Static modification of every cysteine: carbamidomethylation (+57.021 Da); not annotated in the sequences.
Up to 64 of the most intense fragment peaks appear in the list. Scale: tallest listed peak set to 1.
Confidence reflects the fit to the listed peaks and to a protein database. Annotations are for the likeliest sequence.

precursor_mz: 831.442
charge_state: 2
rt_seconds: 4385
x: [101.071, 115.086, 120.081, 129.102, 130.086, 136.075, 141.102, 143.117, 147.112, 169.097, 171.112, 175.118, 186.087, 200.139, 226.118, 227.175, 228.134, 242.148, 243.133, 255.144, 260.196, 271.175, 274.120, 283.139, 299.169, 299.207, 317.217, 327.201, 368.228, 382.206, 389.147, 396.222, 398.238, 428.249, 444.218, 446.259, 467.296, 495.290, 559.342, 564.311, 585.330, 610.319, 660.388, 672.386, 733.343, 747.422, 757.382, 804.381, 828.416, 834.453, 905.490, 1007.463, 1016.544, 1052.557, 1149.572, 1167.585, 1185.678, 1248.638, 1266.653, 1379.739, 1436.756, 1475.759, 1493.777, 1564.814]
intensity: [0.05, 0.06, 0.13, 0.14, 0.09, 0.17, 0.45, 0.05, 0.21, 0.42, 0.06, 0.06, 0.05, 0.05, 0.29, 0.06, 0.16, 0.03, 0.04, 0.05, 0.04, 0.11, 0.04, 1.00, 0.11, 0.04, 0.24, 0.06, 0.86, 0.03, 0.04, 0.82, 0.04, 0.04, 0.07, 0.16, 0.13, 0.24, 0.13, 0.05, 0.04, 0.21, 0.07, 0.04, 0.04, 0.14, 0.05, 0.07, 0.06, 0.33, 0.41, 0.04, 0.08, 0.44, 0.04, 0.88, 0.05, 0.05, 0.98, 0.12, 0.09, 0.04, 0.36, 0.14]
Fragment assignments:
147.11 → y1 +K
260.20 → y2 +I
317.22 → y3 +G
446.26 → y4 +E
559.34 → y5 +L
660.39 → y6 +T
747.42 → y7 +S
834.45 → y8 +S
905.49 → y9 +A
1052.56 → y10 +F
1167.59 → y11 +D
1266.65 → y12 +V
1379.74 → y13 +I
1436.76 → y14 +G
1493.78 → y15 +G
1564.81 → y16 +A
169.10 → b2 +PA
226.12 → b3 +G
283.14 → b4 +G
396.22 → b5 +I
495.29 → b6 +V
610.32 → b7 +D
757.38 → b8 +F
828.42 → b9 +A
129.10 → y1-H2O
130.09 → y1-NH3
299.21 → y3-H2O
428.25 → y4-H2O
1149.57 → y11-H2O
1248.64 → y12-H2O
1475.76 → y15-H2O
141.10 → a2
255.14 → a4
368.23 → a5
467.30 → a6
143.12 → int(GI-CO)
171.11 → int(GI)
186.09 → int(AGG)
228.13 → int(GGI)
243.13 → int(LE)
299.17 → int(AGGI)
327.20 → int(GGIV)
120.08 → immonium F
Likeliest peptide: PAGGIVDFASSTLEGIK
How sure: very strong
Monoisotopic mass: 1660.8672 Da | Explained intensity: 90% | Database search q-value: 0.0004

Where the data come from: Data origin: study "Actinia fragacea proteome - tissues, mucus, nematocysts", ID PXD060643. The origin of the sample is Actinia fragacea. Sample conditions: material: nematocysts; extract: SDT buffer protein extract, trypsin digest. The proteins were cleaved with trypsin. Analysis was carried out on Q Exactive HF.